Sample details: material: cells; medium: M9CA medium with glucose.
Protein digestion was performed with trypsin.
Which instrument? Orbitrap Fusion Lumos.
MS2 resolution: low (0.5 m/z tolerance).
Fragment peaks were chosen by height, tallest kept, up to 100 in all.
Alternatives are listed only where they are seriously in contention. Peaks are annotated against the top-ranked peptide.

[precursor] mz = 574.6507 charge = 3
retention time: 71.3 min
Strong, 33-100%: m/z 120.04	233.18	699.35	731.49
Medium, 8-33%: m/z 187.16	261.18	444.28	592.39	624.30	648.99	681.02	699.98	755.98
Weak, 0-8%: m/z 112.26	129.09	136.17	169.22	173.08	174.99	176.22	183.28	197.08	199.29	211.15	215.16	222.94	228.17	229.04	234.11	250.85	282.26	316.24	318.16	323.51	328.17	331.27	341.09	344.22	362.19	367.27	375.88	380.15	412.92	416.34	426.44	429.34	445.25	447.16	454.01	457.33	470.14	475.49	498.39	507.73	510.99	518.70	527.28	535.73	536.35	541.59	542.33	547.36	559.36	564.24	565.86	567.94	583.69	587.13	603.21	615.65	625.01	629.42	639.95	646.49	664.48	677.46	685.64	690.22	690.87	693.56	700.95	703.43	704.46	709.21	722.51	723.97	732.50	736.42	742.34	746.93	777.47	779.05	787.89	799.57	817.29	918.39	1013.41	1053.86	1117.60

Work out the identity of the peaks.
y(12)(2+) (731.49), a(2) (233.18), immonium F (120.04), y(10)(2+) (624.30), b(2) (261.18), y(11)(2+) (681.02), y(3) (444.28), y(12)-H2O(2+) (722.51), y(13)(2+) (787.89), y(9)(2+) (567.94), b(3)-H2O (344.22), y(1) (174.99), b(3) (362.19), y(4) (559.36), y(5)-NH3 (629.42), y(3) M+1 (445.25)

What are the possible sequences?
FITIINNM(ox)LSDIRR (prob. 99%)

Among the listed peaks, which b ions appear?
b2 and b3.

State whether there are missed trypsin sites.
The peptide has 1, after R13.